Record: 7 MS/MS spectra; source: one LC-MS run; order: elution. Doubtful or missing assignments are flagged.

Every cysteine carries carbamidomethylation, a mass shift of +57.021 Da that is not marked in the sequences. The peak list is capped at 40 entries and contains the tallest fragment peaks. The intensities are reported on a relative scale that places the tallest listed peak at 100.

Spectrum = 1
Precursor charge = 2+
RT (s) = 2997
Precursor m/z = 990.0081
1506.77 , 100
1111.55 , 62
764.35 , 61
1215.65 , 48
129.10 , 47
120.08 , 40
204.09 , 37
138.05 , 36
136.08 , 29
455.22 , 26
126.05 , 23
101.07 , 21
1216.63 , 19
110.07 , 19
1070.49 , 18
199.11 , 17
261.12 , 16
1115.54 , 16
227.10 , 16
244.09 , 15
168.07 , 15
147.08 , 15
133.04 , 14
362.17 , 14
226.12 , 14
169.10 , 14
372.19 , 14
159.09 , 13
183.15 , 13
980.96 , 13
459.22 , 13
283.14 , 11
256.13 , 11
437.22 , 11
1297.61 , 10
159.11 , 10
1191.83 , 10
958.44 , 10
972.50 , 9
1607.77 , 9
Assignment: AATGATPIAGRFTPGTFTNQ - 90%
Chemical formula: C87H135N25O28
Protein's organism: Mus musculus
Measured neutral mass: 1978.002 Da
Order not shown by the fragments: A1-A5, P7-T13, P14-F17
Matched peaks: 101.07 -> Imm-Q, 120.08 -> Imm-F, 147.08 -> y1, 199.11 -> int. TP, 226.12 -> b3-H2O, 244.09 -> y2-NH3, 256.13 -> int. TPG, 261.12 -> y2, 283.14 -> b4-H2O, 362.17 -> y3, 372.19 -> b5, 455.22 -> b6-H2O, 764.35 -> y7, 1215.65 -> b13, 1506.77 -> y14

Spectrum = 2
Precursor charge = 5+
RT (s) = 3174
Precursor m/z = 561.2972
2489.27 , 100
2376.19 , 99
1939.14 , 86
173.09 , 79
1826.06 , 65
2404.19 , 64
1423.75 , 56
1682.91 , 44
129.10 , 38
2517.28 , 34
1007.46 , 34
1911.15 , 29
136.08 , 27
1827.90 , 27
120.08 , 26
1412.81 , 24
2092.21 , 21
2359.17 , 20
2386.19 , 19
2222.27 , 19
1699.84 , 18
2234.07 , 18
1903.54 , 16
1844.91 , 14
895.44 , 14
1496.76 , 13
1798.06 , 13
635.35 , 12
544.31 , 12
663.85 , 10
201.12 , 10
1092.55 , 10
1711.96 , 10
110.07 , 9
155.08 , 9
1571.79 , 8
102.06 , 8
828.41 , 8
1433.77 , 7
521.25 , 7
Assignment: HRISKEEAMRWFQQKYDGIILPG - 90%
Chemical formula: C127H196N36O34S
Protein's organism: Mus musculus
Measured neutral mass: 2801.450 Da
Order not shown by the fragments: H1-F12, K15-D17, G18-I19, P22-G23
Matched peaks: 102.06 -> Imm-E, 110.07 -> Imm-H, 120.08 -> Imm-F, 136.08 -> Imm-Y, 155.08 -> y2-H2O, 173.09 -> y2, 1571.79 -> b12, 1699.84 -> b13, 1827.90 -> b14, 2234.07 -> b17, 2376.19 -> a19, 2386.19 -> b19-H2O, 2404.19 -> b19, 2489.27 -> a20, 2517.28 -> b20

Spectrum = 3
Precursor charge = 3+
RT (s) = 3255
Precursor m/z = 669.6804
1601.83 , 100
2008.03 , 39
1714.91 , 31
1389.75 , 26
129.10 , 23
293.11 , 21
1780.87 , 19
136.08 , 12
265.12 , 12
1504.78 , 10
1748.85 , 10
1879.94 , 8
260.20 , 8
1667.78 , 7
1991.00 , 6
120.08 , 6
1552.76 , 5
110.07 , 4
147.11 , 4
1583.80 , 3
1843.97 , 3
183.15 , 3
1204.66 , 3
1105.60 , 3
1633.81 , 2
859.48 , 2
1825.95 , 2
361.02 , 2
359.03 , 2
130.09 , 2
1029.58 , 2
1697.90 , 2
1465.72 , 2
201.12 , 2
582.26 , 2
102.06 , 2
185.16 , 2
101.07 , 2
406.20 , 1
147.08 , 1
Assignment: YELPDGQVITIGNERFR - 90%
Chemical formula: C89H139N25O28
Measured neutral mass: 2006.019 Da
Order not shown by the fragments: G6-Q7, I9-R17
Matched peaks: 102.06 -> Imm-E, 120.08 -> Imm-F, 136.08 -> Imm-Y, 265.12 -> a2, 293.11 -> b2, 406.20 -> b3, 1105.60 -> y9, 1204.66 -> y10, 1389.75 -> y12, 1504.78 -> y13, 1601.83 -> y14, 1697.90 -> y15-NH3, 1714.91 -> y15, 1825.95 -> y16-H2O, 1843.97 -> y16

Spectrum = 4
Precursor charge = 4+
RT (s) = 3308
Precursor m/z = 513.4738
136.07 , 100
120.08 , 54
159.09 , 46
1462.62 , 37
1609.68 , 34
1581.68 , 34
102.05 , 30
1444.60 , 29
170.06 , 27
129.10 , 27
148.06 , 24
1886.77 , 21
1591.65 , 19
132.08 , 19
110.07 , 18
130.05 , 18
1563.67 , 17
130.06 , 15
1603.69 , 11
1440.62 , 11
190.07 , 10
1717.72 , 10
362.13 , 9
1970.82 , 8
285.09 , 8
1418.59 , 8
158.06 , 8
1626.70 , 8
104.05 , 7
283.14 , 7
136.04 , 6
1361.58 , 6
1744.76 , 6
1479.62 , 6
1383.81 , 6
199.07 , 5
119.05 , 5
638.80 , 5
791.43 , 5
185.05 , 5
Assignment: WDDMEKIWHHTFYNE - 60%
Measured neutral mass: 2049.866 Da
Matched peaks: 102.05 -> Imm-E, 104.05 -> Imm-M, 110.07 -> Imm-H, 120.08 -> Imm-F, 130.05 -> y1-H2O, 136.07 -> Imm-Y, 148.06 -> y1, 159.09 -> Imm-W, 1361.58 -> b10-NH3, 1462.62 -> b11-NH3, 1479.62 -> b11, 1609.68 -> b12-NH3, 1626.70 -> b12, 1886.77 -> b14-NH3

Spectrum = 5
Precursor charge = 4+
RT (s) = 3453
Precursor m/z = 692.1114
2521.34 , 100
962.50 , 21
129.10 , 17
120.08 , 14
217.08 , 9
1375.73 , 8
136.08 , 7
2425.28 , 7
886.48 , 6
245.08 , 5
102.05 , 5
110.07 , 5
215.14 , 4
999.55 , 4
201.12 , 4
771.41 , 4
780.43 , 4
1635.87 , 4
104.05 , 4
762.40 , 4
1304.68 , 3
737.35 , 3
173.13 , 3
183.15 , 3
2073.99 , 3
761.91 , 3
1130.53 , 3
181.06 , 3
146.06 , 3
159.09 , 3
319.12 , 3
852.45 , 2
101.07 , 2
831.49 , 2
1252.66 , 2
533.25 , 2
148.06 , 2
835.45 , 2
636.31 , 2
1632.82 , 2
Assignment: DEPLGRVSFELFADKVPKTAENFR - 90%
Chemical formula: C125H193N33O38
Protein's organism: Mus musculus
Measured neutral mass: 2764.416 Da
Order not shown by the fragments: D1-E2, P3-E10, D14-V16, P17-K18, A20-R24
Matched peaks: 102.05 -> Imm-E, 120.08 -> Imm-F, 217.08 -> a2, 245.08 -> b2, 636.31 -> y5, 737.35 -> y6, 761.91 -> y13²⁺, 962.50 -> y8, 1130.53 -> b10, 1252.66 -> y22-NH3²⁺, 1304.68 -> y11, 1375.73 -> y12, 1635.87 -> y14, 2521.34 -> y22

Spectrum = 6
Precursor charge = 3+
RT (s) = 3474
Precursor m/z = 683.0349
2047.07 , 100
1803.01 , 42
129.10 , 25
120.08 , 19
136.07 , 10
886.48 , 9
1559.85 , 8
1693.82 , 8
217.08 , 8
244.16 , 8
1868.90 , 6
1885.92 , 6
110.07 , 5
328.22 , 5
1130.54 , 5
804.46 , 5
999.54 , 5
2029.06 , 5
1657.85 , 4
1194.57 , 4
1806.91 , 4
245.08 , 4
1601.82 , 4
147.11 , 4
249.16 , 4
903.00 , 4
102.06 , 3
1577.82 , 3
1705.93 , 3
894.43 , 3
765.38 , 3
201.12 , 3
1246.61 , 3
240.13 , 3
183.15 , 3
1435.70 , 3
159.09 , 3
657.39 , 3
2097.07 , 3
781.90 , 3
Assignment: DEPLGRVSFELFADKVPK - 90%
Chemical formula: C94H147N23O28
Protein's organism: Mus musculus
Measured neutral mass: 2046.083 Da
Order not shown by the fragments: D1-E2, P3-E10, A13-V16
Matched peaks: 102.06 -> Imm-E, 120.08 -> Imm-F, 129.10 -> y1-H2O, 147.11 -> y1, 217.08 -> a2, 244.16 -> y2, 245.08 -> b2, 657.39 -> y6, 804.46 -> y7, 1130.54 -> b10, 1803.01 -> y16, 2047.07 -> parent

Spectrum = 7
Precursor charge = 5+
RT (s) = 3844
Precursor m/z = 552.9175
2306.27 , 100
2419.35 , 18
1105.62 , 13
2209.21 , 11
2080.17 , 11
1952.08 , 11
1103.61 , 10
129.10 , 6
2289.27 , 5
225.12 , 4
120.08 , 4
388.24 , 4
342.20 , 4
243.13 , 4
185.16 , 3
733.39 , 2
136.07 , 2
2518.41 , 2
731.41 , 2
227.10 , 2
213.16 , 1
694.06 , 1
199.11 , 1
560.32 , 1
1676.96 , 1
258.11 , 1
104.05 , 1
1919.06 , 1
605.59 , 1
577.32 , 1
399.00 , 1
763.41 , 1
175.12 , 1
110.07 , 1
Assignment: [+42.0106]-SLVIPEKFQHILRVLNTNIDGRR - 90%
Chemical formula: C123H206N38O34
Measured neutral mass: 2759.551 Da
Order not shown by the fragments: S1-L2, F8-Q9, H10-D20, G21-R22
Matched peaks: 110.07 -> Imm-H, 120.08 -> Imm-F, 175.12 -> y1, 185.16 -> int. LV-CO, 199.11 -> int. PE-CO, 213.16 -> int. LV, 225.12 -> b2-H2O, 227.10 -> int. PE, 243.13 -> b2, 342.20 -> b3, 388.24 -> y3, 694.06 -> y17³⁺, 1676.96 -> y14, 1952.08 -> y16, 2080.17 -> y17, 2209.21 -> y18, 2306.27 -> y19, 2419.35 -> y20, 2518.41 -> y21

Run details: Sample: Mus musculus. The peptides went into the measurement without being digested by a protease. Instrument used: Q Exactive.